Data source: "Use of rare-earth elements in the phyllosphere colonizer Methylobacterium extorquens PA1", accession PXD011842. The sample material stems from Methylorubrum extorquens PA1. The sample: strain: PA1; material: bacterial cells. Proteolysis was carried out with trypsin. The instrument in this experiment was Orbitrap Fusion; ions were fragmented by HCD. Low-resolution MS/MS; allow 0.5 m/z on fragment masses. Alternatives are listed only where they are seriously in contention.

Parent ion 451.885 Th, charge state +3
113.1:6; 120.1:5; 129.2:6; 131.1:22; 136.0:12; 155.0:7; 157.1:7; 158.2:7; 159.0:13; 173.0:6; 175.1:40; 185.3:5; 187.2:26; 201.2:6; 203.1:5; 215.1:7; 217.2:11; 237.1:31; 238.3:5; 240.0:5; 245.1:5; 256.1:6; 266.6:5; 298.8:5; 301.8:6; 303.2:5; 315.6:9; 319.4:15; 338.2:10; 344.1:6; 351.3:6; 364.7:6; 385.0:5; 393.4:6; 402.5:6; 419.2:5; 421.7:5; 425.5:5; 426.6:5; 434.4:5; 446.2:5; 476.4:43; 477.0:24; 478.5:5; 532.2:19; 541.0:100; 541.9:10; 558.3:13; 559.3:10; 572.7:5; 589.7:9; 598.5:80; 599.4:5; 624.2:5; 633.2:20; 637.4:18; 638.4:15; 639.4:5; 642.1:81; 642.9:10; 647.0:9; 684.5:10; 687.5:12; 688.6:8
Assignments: [(175.1, "y1"), (315.6, "y5++"), (351.3, "y6++"), (541.0, "y9++"), (598.5, "y10++"), (642.1, "y11++"), (159.0, "b2"), (131.1, "a2"), (476.4, "y8++ or b9++"), (136.0, "imm Y")]
Top candidate: ASDESYAARVER
Estimated probability: 99%
PTMs: none; Elemental formula: C55H88N18O22; Monoisotopic mass: 1352.6321 Da; Explained intensity: 46%; Backbone bonds with an ion: 6 of 11; Protein: Protein translocase subunit SecA (secA, B7KUB4); Protein positions: 774-785; Species: Methylorubrum extorquens; Residues whose order the peaks leave open: E4-Y6, A8-E11